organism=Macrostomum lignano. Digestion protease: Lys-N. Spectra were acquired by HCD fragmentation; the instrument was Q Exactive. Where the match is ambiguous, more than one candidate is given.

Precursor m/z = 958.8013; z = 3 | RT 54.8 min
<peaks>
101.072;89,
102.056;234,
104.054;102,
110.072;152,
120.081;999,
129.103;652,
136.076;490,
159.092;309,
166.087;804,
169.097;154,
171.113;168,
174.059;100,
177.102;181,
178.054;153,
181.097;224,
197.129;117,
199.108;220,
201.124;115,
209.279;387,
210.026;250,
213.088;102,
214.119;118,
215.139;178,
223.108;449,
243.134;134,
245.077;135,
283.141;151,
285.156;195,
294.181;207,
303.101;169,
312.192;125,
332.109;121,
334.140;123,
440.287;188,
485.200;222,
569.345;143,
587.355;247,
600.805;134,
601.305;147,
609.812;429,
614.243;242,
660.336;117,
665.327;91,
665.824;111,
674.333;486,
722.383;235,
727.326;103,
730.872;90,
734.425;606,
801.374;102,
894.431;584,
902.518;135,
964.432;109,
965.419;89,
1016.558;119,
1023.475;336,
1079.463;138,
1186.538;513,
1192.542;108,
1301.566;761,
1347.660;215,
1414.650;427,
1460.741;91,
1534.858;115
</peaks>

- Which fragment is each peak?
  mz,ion
166.087,y1 +F
223.108,y2 +G
722.383,y6
894.431,y8 +GD
1023.475,y9 +E
1186.538,y10 +Y
1301.566,y11 +D
1414.650,y12 +I
199.108,b2 +PT
312.192,b3 +I
440.287,b4 +K
587.355,b5 +F
294.181,b5^2
734.425,b6 +F
902.518,b8 +PA
1016.558,b9 +N
609.812,b11^2 +SD
1347.660,b12 +E
674.333,b12^2
1460.741,b13 +I
730.872,b13^2
334.140,y3-H2O
181.097,b2-H2O
569.345,b5-H2O
600.805,b11-H2O^2
601.305,b11-NH3^2
665.327,b12-H2O^2
665.824,b12-NH3^2
171.113,a2
169.097,internal-PA
197.129,internal-TI-H2O
215.139,internal-TI
243.134,internal-EI
245.077,internal-DE
283.141,internal-PAN
332.109,internal-SDE
485.200,internal-PANSD
614.243,internal-PANSDE
102.056,imm(E)
120.081,imm(F)
136.076,imm(Y)

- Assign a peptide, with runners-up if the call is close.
  PTIKFFPANSDEIIDYEGDRTLEGF (prob. 99%)

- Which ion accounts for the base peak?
  It is imm(F) at m/z 120.081: the immonium ion of phenylalanine.